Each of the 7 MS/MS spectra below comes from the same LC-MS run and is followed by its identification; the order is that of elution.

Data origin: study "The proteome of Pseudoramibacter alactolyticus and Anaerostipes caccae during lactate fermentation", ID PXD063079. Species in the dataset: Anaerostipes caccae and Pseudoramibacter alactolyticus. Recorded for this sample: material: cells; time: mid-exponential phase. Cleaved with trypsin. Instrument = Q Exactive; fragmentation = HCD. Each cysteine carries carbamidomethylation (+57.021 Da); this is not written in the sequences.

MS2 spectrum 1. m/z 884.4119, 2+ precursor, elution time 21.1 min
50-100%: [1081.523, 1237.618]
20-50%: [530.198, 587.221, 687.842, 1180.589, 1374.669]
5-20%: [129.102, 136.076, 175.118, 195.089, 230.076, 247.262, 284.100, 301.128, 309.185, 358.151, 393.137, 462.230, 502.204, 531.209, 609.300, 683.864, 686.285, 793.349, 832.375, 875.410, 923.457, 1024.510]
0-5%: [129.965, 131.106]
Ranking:
- NDYHGVGTGYQISAER via the M+1 peak | 0.99
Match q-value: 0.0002 | Source protein: Dehydratase large subunit (HMP0721_1963, E6MIX8) | Taxon: Pseudoramibacter alactolyticus | Neutral mass: 1766.809 Da (M+1 peak)
Matched peaks:
1237.618 → y12
1081.523 → y10
587.221 → b5
1180.589 → y11
1374.669 → y13
687.842 → y13++
530.198 → b4
923.457 → y8
686.285 → b6
1024.510 → y9
230.076 → b2
301.128 → internal YH
175.118 → y1
502.204 → a4
462.230 → y4
136.076 → imm(Y)
393.137 → b3
358.151 → internal YHG
195.089 → internal HG

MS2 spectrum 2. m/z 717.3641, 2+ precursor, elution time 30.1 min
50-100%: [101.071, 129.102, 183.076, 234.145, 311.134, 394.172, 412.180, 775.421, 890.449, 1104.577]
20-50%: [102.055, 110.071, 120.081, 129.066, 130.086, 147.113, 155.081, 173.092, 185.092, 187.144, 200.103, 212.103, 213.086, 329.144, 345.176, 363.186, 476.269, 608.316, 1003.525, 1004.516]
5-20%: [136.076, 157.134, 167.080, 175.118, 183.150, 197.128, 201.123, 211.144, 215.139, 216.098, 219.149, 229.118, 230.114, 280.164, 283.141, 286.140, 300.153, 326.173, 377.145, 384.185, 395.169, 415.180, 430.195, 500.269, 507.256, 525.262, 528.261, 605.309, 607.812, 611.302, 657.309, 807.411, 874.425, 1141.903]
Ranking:
- EAQTLDGLELESK via the M+1 peak | 0.99
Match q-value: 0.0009 | Source protein: Polyribonucleotide nucleotidyltransferase (pnp, E6MFH3) | Taxon: Pseudoramibacter alactolyticus | Neutral mass: 1432.714 Da (M+1 peak)
Matched peaks:
890.449 → y8
101.071 → imm(Q)
234.145 → y2
775.421 → y7
311.134 → b3-H2O
129.102 → y1-H2O
183.076 → b2-H2O
412.180 → b4-H2O
1104.577 → y10
1003.525 → y9
147.113 → y1
173.092 → a2
329.144 → b3
476.269 → y4
363.186 → y3
212.103 → internal QT-H2O
200.103 → internal AQ
102.055 → a1
187.144 → internal TL-CO
130.086 → y1-NH3
608.316 → y11-NH3++
345.176 → y3-H2O
605.309 → y5
201.123 → internal LD-CO
286.140 → internal LDG
415.180 → internal DGLE
215.139 → internal TL
230.114 → internal QT
197.128 → internal TL-H2O
229.118 → internal LD
430.195 → b4
525.262 → b5-H2O
300.153 → internal GLE
607.812 → y11-H2O++

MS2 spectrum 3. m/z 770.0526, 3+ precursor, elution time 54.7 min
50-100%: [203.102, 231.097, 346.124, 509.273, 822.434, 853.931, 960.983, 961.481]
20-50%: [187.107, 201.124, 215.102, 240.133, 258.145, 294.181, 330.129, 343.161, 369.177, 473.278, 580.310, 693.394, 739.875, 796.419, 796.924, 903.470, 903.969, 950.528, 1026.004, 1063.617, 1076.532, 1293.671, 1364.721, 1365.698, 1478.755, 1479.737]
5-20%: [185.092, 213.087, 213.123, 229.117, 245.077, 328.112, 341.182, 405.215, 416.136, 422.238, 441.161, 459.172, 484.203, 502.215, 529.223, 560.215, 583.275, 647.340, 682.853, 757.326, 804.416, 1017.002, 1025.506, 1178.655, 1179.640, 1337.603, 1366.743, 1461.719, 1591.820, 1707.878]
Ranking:
- GVTEDVDLNADDLKELASQFK via the M+1 peak | 0.99
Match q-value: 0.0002 | Source protein: Pyruvate, phosphate dikinase (ppdK, E6MEY3) | Taxon: Pseudoramibacter alactolyticus | Neutral mass: 2307.136 Da (M+1 peak)
Matched peaks:
961.481 → y17++ M+1
346.124 → internal TED
203.102 → internal TE-CO
853.931 → y15++
960.983 → y17++
822.434 → y7
231.097 → internal TE
509.273 → y4
796.924 → y14++ M+1
739.875 → y13++
258.145 → b3
330.129 → internal DVD
240.133 → b3-H2O
294.181 → y2
1293.671 → y11
1478.755 → y13
693.394 → y6
796.419 → y14++
903.969 → y16++ M+1
580.310 → y5
1364.721 → y12
950.528 → y8
903.470 → y16++
1063.617 → y9
201.124 → internal VT
187.107 → internal DV-CO
1026.004 → y18++ M+1
343.161 → internal DLN
215.102 → internal DV
369.177 → b4-H2O
682.853 → y12++
1178.655 → y10
1461.719 → y13-NH3
245.077 → internal ED
484.203 → b5-H2O
328.112 → internal TED-H2O
1017.002 → y18-NH3++
1591.820 → y14
1025.506 → y18++
583.275 → b6-H2O
422.238 → y3
804.416 → y7-H2O
213.087 → internal TE-H2O
229.117 → internal DL
459.172 → internal EDVD
405.215 → y3-NH3
502.215 → b5
647.340 → y11++

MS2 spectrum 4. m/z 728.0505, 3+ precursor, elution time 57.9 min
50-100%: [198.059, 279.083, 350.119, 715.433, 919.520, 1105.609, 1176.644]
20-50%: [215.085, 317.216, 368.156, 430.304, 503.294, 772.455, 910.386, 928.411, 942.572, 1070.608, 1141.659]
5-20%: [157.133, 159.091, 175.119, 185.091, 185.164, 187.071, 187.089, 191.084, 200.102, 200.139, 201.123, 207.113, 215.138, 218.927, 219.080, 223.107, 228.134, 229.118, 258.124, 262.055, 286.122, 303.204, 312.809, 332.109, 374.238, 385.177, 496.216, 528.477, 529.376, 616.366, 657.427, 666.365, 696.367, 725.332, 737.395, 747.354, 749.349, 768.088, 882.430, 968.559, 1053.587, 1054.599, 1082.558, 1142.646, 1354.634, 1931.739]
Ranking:
- QQQAGSAAGEIAQNIVEIAGVK | 0.90
Source protein: Alanine--tRNA ligase (alaS, E6MG87) | Taxon: Pseudoramibacter alactolyticus | Neutral mass: 2181.130 Da
Matched peaks:
715.433 → y7
942.572 → y9
1141.659 → y11
928.411 → b10
910.386 → b10-H2O
1070.608 → y10
368.156 → b3-NH3
616.366 → y6
374.238 → y4
1354.634 → b14
228.134 → internal AGV
496.216 → b5-NH3
1054.599 → y10-NH3 M+1
1053.587 → y10-NH3
385.177 → b3
725.332 → b8-NH3
303.204 → y3
200.102 → internal AAG

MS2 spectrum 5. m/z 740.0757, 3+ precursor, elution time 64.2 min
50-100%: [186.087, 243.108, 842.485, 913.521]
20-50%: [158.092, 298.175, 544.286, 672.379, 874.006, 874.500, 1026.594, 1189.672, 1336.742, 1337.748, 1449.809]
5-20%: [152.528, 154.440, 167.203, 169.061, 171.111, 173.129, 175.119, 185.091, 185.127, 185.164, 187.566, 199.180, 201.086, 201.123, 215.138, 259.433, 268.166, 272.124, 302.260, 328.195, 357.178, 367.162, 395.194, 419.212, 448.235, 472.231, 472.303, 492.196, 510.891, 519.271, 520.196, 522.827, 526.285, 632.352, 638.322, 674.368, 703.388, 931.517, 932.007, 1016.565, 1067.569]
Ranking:
- NAGIDPSILFYIAGIKPNASR via the M+1 peak | 0.99
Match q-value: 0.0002 | Source protein: CRISPR-associated protein, Csd1 family (csd1, E6MI47) | Taxon: Pseudoramibacter alactolyticus | Neutral mass: 2217.205 Da (M+1 peak)
Matched peaks:
186.087 → b2
913.521 → y9
842.485 → y8
243.108 → b3
1189.672 → y11
544.286 → y5
1026.594 → y10
158.092 → a2
1337.748 → y12 M+1
1336.742 → y12
874.500 → y16++ M+1
1449.809 → y13
672.379 → y6
874.006 → y16++
298.175 → internal PSI
169.061 → b2-NH3
1016.565 → y19++
931.517 → y17++
175.119 → y1
201.123 → internal SI
185.091 → internal PS
357.178 → internal AGID
173.129 → internal SI-CO
171.111 → internal GI
185.127 → internal IA

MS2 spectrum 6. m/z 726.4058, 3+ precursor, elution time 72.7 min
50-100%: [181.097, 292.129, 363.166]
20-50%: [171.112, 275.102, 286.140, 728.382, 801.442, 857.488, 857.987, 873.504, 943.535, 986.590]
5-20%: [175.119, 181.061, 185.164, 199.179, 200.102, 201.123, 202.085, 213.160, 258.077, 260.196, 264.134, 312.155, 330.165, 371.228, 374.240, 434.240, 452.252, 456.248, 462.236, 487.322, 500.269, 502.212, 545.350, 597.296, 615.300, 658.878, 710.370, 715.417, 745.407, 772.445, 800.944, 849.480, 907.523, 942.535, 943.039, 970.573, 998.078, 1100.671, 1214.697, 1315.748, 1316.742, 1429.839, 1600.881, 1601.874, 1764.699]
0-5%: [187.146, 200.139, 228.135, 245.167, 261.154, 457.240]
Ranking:
- YQAVLGDLTDLLKEELNIK via the M+2 peak | 0.99
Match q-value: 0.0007 | Source protein: Isoleucine--tRNA ligase (ileS, E6MJP1) | Taxon: Pseudoramibacter alactolyticus | Neutral mass: 2176.196 Da (M+2 peak)
Matched peaks:
292.129 → b2
363.166 → b3
857.987 → y15++ M+1
873.504 → y7
801.442 → y14++ M+1
857.488 → y15++
286.140 → internal LGD
275.102 → b2-NH3
943.535 → y17++ M+2
986.590 → y8
728.382 → y6-NH3
171.112 → internal AV
1316.742 → y11 M+1
745.407 → y6
800.944 → y14++
1214.697 → y10
943.039 → y17++ M+1
1601.874 → y14 M+1
1315.748 → y11
374.240 → y3
942.535 → y17++
260.196 → y2
462.236 → b4
1600.881 → y14
487.322 → y4
500.269 → internal LKEE
434.240 → a4
200.102 → internal QA
330.165 → internal DLT
213.160 → internal VL
312.155 → internal DLT-H2O
185.164 → internal VL-CO
371.228 → internal LKE
264.134 → a2
228.135 → internal LN
200.139 → internal LN-CO

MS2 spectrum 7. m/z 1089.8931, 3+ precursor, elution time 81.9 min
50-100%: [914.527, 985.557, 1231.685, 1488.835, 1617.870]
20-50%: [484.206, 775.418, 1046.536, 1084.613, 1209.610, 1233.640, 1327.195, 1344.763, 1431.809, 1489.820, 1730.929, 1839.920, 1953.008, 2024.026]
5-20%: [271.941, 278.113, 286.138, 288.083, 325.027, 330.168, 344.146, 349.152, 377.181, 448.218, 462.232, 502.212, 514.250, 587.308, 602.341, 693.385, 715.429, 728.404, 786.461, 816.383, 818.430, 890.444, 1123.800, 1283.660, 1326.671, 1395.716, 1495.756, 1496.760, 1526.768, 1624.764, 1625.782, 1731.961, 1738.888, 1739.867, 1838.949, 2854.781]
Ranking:
- TLDDGLSVDDLVALTLETGKYGVDGMALLDR via the M+2 peak | 0.90
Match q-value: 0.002 | Source protein: Hydroxylamine reductase (hcp, E6MEI8) | Taxon: Pseudoramibacter alactolyticus | Neutral mass: 3266.657 Da (M+2 peak)
Matched peaks:
775.418 → y7
1209.610 → y11
1046.536 → y10
484.206 → b5-H2O
1496.760 → y14 M+1
1495.756 → y14
1838.949 → y17
890.444 → y8
502.212 → b5
330.168 → b3